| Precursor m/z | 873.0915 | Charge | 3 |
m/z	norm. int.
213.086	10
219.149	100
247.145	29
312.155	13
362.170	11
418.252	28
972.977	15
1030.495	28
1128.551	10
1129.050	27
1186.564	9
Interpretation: FVDPVDGEVYLYSQFEVPDSRR [tentative]
Assignments: 219.149: a2, 247.145: b2, 1030.495: y17^2, 418.252: y3, 972.977: y16^2, 312.155: VDP internal, 362.170: b3, 213.086: DP internal, 1128.551: y19^2

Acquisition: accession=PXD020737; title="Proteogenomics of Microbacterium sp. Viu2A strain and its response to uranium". The sample is from Microbacterium sp. Experimental condition: strain: Viu2A. Peptides were generated by digestion with trypsin. MS used: Q Exactive HF.